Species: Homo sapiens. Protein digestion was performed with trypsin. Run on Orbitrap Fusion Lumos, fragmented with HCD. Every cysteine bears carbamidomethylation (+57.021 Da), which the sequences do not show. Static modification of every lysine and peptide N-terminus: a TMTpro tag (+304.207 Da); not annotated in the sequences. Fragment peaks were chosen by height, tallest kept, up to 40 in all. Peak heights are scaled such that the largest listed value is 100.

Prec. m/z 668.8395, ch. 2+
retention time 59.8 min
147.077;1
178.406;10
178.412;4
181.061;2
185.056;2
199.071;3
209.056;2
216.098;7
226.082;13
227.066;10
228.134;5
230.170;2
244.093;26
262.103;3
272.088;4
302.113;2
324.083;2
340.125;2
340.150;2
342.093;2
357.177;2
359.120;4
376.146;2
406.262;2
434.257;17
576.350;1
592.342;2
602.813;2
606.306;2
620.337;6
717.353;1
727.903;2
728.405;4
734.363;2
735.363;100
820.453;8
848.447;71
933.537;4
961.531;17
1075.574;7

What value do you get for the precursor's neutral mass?
1335.664 Da = 2 × (m/z − 1.00728).

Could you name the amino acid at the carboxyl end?
That is asparagine (N).

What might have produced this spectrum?
EWDLLNEN
Assignment confidence: 0.99
Alternative assignments: none found

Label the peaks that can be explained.
262.10,y2
376.15,y3
434.26,b1
620.34,b2
735.36,b3
848.45,b4
961.53,b5
1075.57,b6
244.09,y2-H2O
359.12,y3-NH3
406.26,a1
592.34,a2
820.45,a4
933.54,a5
228.13,internal LN
302.11,internal WD
357.18,internal LNE